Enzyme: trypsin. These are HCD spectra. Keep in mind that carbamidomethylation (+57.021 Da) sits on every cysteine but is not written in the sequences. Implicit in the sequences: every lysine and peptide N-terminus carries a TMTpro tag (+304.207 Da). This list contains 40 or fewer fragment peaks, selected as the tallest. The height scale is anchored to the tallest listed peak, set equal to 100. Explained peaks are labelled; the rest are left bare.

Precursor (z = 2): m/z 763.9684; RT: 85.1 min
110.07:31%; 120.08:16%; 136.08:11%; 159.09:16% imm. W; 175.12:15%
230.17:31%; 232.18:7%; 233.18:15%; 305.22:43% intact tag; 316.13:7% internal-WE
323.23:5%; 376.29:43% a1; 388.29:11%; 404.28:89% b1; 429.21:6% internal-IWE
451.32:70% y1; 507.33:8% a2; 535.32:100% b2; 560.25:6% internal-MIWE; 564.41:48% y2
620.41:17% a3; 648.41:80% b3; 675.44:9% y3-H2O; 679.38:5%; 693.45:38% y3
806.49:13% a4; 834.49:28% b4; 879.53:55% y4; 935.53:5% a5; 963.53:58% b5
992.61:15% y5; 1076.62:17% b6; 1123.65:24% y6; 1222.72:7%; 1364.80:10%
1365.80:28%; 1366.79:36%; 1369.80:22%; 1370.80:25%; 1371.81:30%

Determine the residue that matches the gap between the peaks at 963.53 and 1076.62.
The gap comes to 113.09. The residue that fits is leucine or isoleucine (L/I), residue mass 113.08.

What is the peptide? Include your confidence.
VMIWELK, probability 99%

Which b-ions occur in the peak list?
b1, b2, b3, b4, b5 and b6.